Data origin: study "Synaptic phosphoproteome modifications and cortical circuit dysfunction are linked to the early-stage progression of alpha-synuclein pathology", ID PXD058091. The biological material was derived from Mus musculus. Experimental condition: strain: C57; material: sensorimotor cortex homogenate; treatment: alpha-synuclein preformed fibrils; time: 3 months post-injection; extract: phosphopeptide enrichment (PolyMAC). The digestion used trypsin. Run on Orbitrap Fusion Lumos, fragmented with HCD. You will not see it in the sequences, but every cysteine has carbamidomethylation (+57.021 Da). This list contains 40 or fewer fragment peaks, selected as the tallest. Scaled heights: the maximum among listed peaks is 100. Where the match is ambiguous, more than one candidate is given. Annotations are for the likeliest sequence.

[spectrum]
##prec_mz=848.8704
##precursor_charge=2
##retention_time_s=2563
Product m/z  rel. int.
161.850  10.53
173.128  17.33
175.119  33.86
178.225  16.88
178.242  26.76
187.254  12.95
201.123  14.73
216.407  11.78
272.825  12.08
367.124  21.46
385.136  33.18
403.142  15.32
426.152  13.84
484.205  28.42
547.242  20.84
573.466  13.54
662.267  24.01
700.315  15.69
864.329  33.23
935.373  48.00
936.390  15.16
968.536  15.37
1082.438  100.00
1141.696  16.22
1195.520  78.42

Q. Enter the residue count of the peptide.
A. Length: 15 residues.

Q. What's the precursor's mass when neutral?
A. 1695.726 Da = 2 × (m/z − 1.00728).

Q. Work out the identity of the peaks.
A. y1 175.12 | y4 547.24 | y5 662.27 | y7 864.33 | y8 935.37 | y9 1082.44 | y10 1195.52 | b4 403.14 | b4-H2O 385.14 | b5-H2O 484.21 | TV-CO internal 173.13 | TV internal 201.12

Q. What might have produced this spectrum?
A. EGDTVIFASDDEQDR
Match confidence: 99%
Runners-up: none

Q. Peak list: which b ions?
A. b4.